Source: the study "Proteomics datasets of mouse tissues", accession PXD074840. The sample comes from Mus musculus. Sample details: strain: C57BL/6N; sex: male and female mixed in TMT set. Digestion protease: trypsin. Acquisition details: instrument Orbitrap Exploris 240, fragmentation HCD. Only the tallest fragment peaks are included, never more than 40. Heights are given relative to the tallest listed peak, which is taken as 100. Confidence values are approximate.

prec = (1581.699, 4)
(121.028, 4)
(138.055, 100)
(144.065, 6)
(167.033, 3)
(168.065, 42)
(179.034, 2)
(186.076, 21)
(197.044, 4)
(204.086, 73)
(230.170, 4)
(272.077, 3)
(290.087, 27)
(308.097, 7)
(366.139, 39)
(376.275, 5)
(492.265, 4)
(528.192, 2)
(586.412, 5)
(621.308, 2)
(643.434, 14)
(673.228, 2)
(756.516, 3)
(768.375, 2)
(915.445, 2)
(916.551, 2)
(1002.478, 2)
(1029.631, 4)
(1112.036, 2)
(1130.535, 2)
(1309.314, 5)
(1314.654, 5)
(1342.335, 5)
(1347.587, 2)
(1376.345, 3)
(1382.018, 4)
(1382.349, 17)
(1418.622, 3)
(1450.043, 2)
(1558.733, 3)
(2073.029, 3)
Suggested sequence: no confident match
Measured neutral mass: 6322.767 Da